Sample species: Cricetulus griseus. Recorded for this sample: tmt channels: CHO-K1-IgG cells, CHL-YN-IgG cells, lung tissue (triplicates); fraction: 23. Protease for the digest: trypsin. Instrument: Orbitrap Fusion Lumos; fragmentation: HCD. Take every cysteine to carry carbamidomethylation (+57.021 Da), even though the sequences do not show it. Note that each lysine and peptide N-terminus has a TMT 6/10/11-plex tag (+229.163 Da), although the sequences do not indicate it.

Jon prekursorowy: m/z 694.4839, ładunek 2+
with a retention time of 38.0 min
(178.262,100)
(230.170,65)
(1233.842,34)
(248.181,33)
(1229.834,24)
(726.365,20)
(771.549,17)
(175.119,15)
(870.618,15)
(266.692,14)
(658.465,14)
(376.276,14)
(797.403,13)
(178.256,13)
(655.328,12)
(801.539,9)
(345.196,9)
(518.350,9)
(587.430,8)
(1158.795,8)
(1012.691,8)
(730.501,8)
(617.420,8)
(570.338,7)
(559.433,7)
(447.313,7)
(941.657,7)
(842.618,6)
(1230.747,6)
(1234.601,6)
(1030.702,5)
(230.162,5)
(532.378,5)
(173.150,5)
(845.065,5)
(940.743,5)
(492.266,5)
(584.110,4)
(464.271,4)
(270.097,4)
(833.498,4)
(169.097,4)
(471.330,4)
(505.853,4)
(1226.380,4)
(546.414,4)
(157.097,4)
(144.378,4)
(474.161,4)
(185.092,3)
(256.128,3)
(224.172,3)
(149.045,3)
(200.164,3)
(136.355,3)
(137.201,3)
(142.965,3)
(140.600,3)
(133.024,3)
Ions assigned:
  376.276 y1 +K
  447.313 y2 +A
  518.350 y3 +A
  617.420 y4 +V
  730.501 y5 +I
  801.539 y6 +A
  587.430 b1 +K
  658.465 b2 +A
  771.549 b3 +I
  870.618 b4 +V
  941.657 b5 +A
  471.330 b5(2+)
  1012.691 b6 +A
  559.433 a1
  842.618 a4
  230.170 intact tag
ID: KAIVAAK - firm, 99%
PTMs: only the fixed ones; Monoisotopic mass: 1386.9531 Da; Mass error: +0.1 ppm; Matched intensity: 33%; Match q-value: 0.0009